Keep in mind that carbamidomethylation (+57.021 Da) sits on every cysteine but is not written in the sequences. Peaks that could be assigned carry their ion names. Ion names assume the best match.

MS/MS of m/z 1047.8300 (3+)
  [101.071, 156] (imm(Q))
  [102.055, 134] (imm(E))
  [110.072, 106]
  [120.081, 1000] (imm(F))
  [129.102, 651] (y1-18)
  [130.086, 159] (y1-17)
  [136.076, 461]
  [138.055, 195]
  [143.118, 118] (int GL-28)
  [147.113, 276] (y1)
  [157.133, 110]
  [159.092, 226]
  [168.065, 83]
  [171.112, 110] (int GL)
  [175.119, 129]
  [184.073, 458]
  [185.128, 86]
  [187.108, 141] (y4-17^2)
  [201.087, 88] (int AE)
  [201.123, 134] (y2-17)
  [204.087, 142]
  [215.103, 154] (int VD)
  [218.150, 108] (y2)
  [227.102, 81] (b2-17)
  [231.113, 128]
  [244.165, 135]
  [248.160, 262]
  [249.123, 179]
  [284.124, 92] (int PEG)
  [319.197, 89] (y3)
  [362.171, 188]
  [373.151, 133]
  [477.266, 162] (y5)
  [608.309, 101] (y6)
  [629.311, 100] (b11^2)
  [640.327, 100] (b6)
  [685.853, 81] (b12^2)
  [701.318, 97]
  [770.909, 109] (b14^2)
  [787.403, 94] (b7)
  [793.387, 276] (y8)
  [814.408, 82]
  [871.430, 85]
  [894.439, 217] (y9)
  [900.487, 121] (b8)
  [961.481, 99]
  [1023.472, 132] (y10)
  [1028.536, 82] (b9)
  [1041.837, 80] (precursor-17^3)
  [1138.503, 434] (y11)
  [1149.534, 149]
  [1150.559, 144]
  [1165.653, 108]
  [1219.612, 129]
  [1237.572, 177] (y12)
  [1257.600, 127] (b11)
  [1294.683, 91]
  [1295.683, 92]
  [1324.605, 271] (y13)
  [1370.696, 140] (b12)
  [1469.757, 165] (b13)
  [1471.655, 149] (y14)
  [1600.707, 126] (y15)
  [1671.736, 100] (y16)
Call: KDPEGLFLQDNIVAEFSVDETGQMSATAK via the M+1 peak (confidence 90%)
PTMs: none
Organism: Homo sapiens
Precursor neutral mass: 3140.468 Da (M+1 peak)
Stretches of unproven order: K1-L6, D10-N11, G22-Q23, S25-A26

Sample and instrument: The analysed material came from Homo sapiens. Experimental condition: material: blood plasma; clinical group: obesity; extract: undepleted plasma digest. Protein digestion was performed with trypsin. Acquired with HCD fragmentation.